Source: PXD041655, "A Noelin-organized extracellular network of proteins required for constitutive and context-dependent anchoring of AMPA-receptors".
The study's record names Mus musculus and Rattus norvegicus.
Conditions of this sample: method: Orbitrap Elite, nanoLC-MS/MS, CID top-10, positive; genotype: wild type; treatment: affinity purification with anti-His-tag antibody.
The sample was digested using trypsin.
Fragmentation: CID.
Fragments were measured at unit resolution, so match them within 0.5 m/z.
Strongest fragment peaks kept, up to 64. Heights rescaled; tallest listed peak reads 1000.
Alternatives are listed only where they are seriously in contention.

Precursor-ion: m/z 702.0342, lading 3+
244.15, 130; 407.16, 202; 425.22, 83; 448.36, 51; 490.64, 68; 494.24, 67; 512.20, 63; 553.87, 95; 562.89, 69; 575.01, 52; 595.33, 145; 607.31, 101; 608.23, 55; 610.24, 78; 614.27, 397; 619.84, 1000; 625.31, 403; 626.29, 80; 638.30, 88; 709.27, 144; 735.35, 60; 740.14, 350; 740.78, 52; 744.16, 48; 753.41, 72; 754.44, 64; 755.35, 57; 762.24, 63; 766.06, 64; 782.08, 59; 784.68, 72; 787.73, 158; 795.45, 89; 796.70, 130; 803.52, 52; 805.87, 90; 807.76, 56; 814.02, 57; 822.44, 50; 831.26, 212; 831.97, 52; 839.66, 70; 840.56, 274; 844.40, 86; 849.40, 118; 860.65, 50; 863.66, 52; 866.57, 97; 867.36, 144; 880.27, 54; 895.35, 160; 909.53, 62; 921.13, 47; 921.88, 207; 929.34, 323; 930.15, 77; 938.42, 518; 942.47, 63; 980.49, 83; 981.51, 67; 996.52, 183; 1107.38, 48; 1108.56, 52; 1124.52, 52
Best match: LDPVSLQ(deam)ILQTWNTSYPK [70%]; or LDPVSLQILQ(deam)TWNTSYPK [10%]
Peak annotations (best match): y16++ (938.42) | b6 (625.31) | y12++ (740.14) | y14++ or b15-H2O++ (840.56) | b16-H2O++ (921.88) | y3 (407.16) | y8 (996.52) | y7 (895.35) | y5 (595.33) | y6 (709.27) | b8 (867.36) | y2 (244.15) | y13++ or b14-H2O++ (796.70) | b15++ or b8-H2O (849.40) | b6-H2O (607.31) | y9-H2O++ (553.87) | b14++ (805.87) | b9 (980.49) | b4 (425.22) | b6 13C (626.29) | y9++ (562.89) | b5 (512.20) | b10 (1108.56) | y9 (1124.52) | y7++ (448.36)